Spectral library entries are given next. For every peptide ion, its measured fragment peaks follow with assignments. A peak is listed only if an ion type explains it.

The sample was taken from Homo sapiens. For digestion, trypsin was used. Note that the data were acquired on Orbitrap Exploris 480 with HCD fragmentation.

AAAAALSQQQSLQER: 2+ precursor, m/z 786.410
143.082 244 b2
175.119 189 y1
214.118 570 b3
257.160 138 a4
285.155 454 b4
327.201 72 internal-AAAL
328.198 173 a5
356.192 321 b5
432.221 105 y3
469.279 78 b6
545.301 98 y4
632.333 230 y5
760.392 211 y6
888.452 276 y7
999.481 86 y8-NH3
1016.510 260 y8
1086.522 124 y9-NH3
1103.542 999 y9
1216.627 436 y10
1287.659 267 y11
How sure: 0.99

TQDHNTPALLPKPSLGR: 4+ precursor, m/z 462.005
141.103 81 internal-PA-CO
169.097 206 internal-PA
175.119 188 y1
226.155 484 internal-PK
230.114 86 b2
253.093 68 internal-DH
265.158 175 y5(2+)
282.181 289 internal-PAL
377.732 272 y7(2+)
432.257 120 y4
434.276 116 y8(2+)
490.817 66 y9(2+)
529.309 999 y5
574.858 111 y11(2+)
596.241 86 b5
657.409 96 y6
697.286 100 b6
754.457 885 y7
865.378 82 b8
867.543 101 y8
How sure: 0.99